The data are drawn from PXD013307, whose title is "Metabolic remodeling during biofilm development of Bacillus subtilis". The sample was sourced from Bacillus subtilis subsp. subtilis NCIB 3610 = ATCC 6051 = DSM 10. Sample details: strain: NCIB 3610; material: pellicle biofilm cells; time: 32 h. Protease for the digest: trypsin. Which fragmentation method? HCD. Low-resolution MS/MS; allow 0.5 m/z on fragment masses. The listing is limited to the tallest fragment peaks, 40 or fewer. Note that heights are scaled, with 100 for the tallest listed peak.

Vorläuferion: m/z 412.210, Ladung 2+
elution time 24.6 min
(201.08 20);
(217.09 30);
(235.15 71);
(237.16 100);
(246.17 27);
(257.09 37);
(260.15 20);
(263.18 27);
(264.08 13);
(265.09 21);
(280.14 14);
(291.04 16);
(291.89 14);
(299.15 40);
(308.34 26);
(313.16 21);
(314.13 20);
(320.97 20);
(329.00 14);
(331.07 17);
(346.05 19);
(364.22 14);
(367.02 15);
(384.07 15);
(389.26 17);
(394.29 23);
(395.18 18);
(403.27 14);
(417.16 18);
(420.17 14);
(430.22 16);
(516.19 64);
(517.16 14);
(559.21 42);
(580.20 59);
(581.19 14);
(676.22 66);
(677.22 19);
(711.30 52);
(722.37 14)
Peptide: FC[Carbamidomethyl]ANALK
P(correct): 99%
Modified residues: carbamidomethylation on C2
Chemical formula: C36H58N10O10S
Monoisotopic mass: 822.4058 Da
Matched intensity: 20%
Bond coverage: 4 of 6
From protein: 1-acyl-sn-glycerol-3-phosphate acyltransferase (plsC, O07584)
Order taken from the database: A3-N4, L6-K7
Labelled peaks:
(201.08 20) (?);
(217.09 30) (?);
(235.15 71) (?);
(237.16 100) (?);
(246.17 27) (?);
(257.09 37) (?);
(260.15 20) (y2);
(263.18 27) (?);
(264.08 13) (?);
(265.09 21) (?);
(280.14 14) (?);
(291.04 16) (?);
(291.89 14) (?);
(299.15 40) (?);
(308.34 26) (?);
(313.16 21) (y3-H2O);
(314.13 20) (?);
(320.97 20) (?);
(329.00 14) (?);
(331.07 17) (y3);
(346.05 19) (?);
(364.22 14) (?);
(367.02 15) (?);
(384.07 15) (?);
(389.26 17) (?);
(394.29 23) (?);
(395.18 18) (?);
(403.27 14) (precursor-H2O^2);
(417.16 18) (?);
(420.17 14) (?);
(430.22 16) (?);
(516.19 64) (y5);
(517.16 14) (y5+i);
(559.21 42) (?);
(580.20 59) (?);
(581.19 14) (?);
(676.22 66) (y6);
(677.22 19) (?);
(711.30 52) (?);
(722.37 14) (?)